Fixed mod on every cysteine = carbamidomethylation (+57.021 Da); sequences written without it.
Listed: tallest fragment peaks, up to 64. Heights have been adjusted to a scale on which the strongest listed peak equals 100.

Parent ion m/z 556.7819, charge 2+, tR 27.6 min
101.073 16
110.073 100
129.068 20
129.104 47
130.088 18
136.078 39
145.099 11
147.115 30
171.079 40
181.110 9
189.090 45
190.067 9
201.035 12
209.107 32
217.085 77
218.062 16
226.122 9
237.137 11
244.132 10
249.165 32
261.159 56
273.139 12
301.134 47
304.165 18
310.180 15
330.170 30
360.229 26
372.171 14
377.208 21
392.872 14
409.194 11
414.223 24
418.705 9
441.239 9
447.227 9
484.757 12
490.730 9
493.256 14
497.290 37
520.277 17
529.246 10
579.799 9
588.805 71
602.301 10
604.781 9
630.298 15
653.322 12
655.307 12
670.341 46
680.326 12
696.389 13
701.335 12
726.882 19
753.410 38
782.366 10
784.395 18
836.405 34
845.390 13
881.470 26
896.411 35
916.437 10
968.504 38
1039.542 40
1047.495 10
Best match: YISAMKDER
How sure: good
Chemical formula: C47H77N13O16S | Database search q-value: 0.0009 | Protein: 6-phosphogluconate dehydrogenase, decarboxylating (gndA, A0AAW9K7Q2) | Protein's organism: Carnobacterium maltaromaticum | Precursor neutral mass: 1111.549 Da | Stretches of unproven order: Y1-I2, S3-D7, E8-R9
Peak annotations:
101.073 16 n/a
110.073 100 n/a
129.068 20 n/a
129.104 47 n/a
130.088 18 n/a
136.078 39 imm(Y)
145.099 11 n/a
147.115 30 n/a
171.079 40 n/a
181.110 9 n/a
189.090 45 n/a
190.067 9 n/a
201.035 12 n/a
209.107 32 n/a
217.085 77 n/a
218.062 16 n/a
226.122 9 n/a
237.137 11 n/a
244.132 10 n/a
249.165 32 n/a
261.159 56 n/a
273.139 12 n/a
301.134 47 n/a
304.165 18 y2
310.180 15 n/a
330.170 30 n/a
360.229 26 n/a
372.171 14 n/a
377.208 21 n/a
392.872 14 n/a
409.194 11 n/a
414.223 24 n/a
418.705 9 y7 2+
441.239 9 n/a
447.227 9 n/a
484.757 12 n/a
490.730 9 n/a
493.256 14 n/a
497.290 37 n/a
520.277 17 n/a
529.246 10 n/a
579.799 9 n/a
588.805 71 n/a
602.301 10 n/a
604.781 9 n/a
630.298 15 n/a
653.322 12 n/a
655.307 12 n/a
670.341 46 n/a
680.326 12 n/a
696.389 13 n/a
701.335 12 n/a
726.882 19 n/a
753.410 38 n/a
782.366 10 n/a
784.395 18 n/a
836.405 34 y7
845.390 13 n/a
881.470 26 n/a
896.411 35 n/a
916.437 10 n/a
968.504 38 n/a
1039.542 40 n/a
1047.495 10 n/a

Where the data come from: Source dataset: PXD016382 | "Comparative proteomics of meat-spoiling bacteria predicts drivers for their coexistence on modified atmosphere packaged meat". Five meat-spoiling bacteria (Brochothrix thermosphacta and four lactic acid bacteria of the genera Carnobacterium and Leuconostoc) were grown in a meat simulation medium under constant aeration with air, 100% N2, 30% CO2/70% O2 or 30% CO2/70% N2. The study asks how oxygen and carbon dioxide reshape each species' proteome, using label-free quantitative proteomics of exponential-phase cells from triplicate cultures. Recorded for this sample: material: bacterial cells; medium: meat simulation medium; time: exponential growth phase. Protease used: trypsin. Acquisition details: instrument Q Exactive HF-X, fragmentation HCD.